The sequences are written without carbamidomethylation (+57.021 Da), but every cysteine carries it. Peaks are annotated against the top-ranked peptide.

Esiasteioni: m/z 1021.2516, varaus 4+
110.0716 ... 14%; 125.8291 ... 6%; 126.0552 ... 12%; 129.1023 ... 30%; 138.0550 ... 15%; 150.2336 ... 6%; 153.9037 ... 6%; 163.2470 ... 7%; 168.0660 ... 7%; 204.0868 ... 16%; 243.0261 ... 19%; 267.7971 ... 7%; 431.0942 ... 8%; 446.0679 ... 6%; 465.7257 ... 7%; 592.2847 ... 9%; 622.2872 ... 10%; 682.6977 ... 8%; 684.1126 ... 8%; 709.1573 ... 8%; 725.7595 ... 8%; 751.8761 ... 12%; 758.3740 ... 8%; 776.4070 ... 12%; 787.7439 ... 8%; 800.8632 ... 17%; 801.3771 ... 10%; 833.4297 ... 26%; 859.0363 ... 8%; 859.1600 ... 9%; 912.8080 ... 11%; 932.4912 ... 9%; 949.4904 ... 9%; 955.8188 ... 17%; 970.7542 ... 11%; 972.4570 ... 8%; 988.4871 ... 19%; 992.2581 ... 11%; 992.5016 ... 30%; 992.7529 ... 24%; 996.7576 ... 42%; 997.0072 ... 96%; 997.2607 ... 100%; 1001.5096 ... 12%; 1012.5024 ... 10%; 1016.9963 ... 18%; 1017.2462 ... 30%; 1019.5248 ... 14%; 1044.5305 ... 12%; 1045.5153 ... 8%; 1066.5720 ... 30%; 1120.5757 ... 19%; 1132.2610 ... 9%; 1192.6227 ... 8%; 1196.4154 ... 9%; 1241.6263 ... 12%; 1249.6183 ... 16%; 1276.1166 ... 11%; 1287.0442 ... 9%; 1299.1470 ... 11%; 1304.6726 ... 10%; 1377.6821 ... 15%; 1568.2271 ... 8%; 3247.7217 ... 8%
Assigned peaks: no assignments
Possible sequences: unidentified
Observed mass: 4080.977 Da

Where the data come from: Species: Homo sapiens. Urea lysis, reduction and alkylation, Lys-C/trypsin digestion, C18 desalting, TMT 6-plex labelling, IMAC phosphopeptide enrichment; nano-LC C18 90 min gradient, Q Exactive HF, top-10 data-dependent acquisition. Experimental condition: material: cultured cells (cell line). Acquired on Q Exactive HF.